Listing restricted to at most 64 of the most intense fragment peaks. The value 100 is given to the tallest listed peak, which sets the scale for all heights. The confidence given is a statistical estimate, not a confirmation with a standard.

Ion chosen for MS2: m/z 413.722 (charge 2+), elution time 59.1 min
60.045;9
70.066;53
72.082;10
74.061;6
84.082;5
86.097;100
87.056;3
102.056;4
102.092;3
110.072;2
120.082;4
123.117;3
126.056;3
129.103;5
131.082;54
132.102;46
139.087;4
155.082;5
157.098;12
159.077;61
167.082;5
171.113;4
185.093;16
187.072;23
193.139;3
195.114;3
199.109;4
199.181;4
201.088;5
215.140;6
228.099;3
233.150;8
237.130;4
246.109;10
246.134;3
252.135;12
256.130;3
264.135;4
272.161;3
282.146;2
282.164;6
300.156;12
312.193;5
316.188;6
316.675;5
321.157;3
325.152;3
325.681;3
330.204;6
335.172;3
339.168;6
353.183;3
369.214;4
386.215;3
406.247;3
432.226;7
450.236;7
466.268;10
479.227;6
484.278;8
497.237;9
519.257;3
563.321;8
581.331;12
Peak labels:
| m/z | ion |
|---|---|
| 132.102 | y1 |
| 233.150 | y2 |
| 330.204 | y3 |
| 484.278 | y5 |
| 581.331 | y6 |
| 159.077 | b2 |
| 246.109 | b3 |
| 497.237 | b6 |
| 215.140 | y2-18 |
| 312.193 | y3-18 |
| 369.214 | y4-18 |
| 466.268 | y5-18 |
| 563.321 | y6-18 |
| 228.099 | b3-18 |
| 325.152 | b4-18 |
| 479.227 | b6-18 |
| 60.045 | a1 |
| 131.082 | a2 |
| 155.082 | PG internal |
| 157.098 | SP-28 internal |
| 167.082 | SP-18 internal |
| 171.113 | PT-28 internal |
| 185.093 | SP internal |
| 195.114 | PP internal |
| 199.109 | PT internal |
| 252.135 | PPG internal |
| 256.130 | ASP internal |
| 264.135 | SPP-18 internal |
| 282.146 | SPP internal |
| 339.168 | SPPG internal |
| 353.183 | ASPP internal |
| 450.236 | PPGPT internal |
| 70.066 | P immonium |
| 74.061 | T immonium |
| 86.097 | L/I immonium |
Ranked matches:
1. SASPPGPTL 99%
Formula: C36H59N9O13
Intensity explained: 78%
Backbone bonds with an ion: 6 of 8
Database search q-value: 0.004
Measured neutral mass: 825.429 Da
Order taken from the database: S1-A2, P5-G6

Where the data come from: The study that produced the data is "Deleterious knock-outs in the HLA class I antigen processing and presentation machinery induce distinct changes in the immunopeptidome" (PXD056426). Biological source: Homo sapiens. The study examines how knocking out single genes of the HLA class I antigen processing and presentation machinery (B2M, TAP1, TAP2, TAPBP, IRF2, PDIA3, ERAP1, GANAB, SPPL3, CANX, CALR) in isogenic HAP1 cells changes the presented immunopeptidome compared with wild type cells. Three biological replicates per clone were immunoprecipitated for HLA-I peptides and measured by DDA and DIA, alongside shotgun proteomics. Conditions of this sample: strain: HAP1; material: cultured cells; extract: HLA class I immunopeptides (W6/32 immunoprecipitation). The peptides were analyzed without enzymatic digestion. Fragmentation: HCD; instrument: Q Exactive HF.